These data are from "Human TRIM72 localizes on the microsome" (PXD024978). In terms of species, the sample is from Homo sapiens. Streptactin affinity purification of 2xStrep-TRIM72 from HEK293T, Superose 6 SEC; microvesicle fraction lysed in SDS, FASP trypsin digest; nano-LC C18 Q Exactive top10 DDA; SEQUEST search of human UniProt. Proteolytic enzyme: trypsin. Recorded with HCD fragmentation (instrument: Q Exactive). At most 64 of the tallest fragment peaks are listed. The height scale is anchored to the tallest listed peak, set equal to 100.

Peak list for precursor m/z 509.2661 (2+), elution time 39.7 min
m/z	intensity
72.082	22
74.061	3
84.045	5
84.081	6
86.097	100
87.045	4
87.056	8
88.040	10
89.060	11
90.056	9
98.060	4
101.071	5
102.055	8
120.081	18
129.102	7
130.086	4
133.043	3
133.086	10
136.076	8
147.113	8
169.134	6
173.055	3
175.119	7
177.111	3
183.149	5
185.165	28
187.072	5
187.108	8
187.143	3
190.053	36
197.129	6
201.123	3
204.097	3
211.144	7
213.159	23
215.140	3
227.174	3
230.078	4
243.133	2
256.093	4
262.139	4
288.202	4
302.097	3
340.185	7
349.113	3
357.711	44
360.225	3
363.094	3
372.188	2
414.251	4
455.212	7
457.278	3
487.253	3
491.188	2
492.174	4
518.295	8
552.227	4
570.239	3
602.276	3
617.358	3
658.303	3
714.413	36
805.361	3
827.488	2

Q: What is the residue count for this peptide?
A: A total of 9 residues.

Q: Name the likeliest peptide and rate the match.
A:
1. LVFPLEDNA [very high]

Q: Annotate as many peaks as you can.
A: y1 at 90.06, y2 at 204.10, y6 at 658.30, y7 at 805.36, b2 at 213.16, b3 at 360.23, b4 at 457.28, y2-NH3 at 187.07, y3-NH3 at 302.10, a2 at 185.17, internal-PLE at 340.19, internal-PLED at 455.21, internal-FPLE at 487.25, immonium V at 72.08, immonium E-H2O at 84.05, immonium L/I at 86.10, immonium N at 87.06, immonium D at 88.04, immonium E at 102.06, immonium F at 120.08

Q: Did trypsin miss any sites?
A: None were missed.